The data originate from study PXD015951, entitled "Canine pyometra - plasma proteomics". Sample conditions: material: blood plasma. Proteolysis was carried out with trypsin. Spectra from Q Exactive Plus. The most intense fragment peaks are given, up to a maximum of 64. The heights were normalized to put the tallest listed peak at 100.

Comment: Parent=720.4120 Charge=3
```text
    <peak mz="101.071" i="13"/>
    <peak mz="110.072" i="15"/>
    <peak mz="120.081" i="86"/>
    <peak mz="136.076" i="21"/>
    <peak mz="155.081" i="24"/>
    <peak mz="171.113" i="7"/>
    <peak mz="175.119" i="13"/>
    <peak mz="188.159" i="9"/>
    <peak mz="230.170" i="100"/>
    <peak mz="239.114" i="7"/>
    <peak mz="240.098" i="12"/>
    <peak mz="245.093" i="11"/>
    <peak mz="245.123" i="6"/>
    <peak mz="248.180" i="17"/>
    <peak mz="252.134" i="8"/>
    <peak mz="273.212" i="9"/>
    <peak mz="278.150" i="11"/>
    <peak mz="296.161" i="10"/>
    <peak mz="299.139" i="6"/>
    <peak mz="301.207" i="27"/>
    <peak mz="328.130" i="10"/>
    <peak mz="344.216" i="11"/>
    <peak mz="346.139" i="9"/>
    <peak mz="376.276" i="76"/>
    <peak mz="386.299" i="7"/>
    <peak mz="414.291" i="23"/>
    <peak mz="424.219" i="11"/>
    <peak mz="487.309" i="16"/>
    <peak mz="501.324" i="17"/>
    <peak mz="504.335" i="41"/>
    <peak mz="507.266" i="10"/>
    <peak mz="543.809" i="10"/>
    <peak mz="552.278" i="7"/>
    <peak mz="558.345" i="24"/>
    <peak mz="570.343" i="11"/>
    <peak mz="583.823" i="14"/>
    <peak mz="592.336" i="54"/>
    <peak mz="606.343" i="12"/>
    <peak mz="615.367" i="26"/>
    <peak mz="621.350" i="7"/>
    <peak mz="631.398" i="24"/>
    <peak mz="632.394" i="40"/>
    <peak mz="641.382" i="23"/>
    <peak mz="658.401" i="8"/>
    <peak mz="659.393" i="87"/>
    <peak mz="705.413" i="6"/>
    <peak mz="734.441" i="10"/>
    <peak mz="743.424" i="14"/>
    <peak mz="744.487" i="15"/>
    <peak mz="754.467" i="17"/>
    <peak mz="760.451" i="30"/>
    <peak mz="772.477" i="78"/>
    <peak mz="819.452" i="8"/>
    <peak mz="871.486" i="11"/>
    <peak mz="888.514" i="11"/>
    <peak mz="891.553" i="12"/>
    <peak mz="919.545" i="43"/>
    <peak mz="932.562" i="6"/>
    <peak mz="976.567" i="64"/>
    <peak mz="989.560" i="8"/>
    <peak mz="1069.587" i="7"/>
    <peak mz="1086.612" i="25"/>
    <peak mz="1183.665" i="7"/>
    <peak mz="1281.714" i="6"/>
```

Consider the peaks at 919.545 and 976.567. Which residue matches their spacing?
The residue matching the gap of 57.022 is glycine (G), residue mass 57.021.

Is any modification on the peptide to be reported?
Reportable modification: yes; a TMT 6/10/11-plex tag on the N-terminus and a TMT 6/10/11-plex tag on K16.

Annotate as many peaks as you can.
101.071 [Q immonium], 120.081 [F immonium], 155.081 [internal-GP], 230.170 [cleaved tag], 252.134 [internal-GPP], 273.212 [a1], 278.150 [internal-PPT-H2O], 296.161 [internal-PPT], 301.207 [b1], 376.276 [y1], 386.299 [a2], 414.291 [b2], 424.219 [internal-PPTQ], 487.309 [y2-NH3], 501.324 [b3], 504.335 [y2], 543.809 [y7++], 552.278 [internal-PPTQQ], 558.345 [b4], 583.823 [y8-NH3++], 592.336 [y8++], 615.367 [y3-NH3], 631.398 [a5], 632.394 [y3], 641.382 [b5-H2O], 659.393 [b5], 743.424 [y4-NH3], 744.487 [a6], 754.467 [b6-H2O], 760.451 [y4], 772.477 [b6], 871.486 [y5-NH3], 888.514 [y5], 891.553 [a7], 919.545 [b7], 976.567 [b8], 989.560 [y6], 1069.587 [y7-NH3], 1086.612 [y7], 1183.665 [y8]

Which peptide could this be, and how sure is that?
[TMT6plex]-ALSGTLFGPPTQQQQK[TMT6plex] - confident, 99%

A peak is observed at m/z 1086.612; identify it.
Ion: y7. m/z: 1086.612. Corresponds to the last 7 residues (PTQQQQK), charge 1+.

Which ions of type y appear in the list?
y1, y2, y3, y4, y5, y6, y7 and y8.

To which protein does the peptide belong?
Apoptosis inhibitor of macrophage (CD5L, W8VYQ1), residues 73 to 88.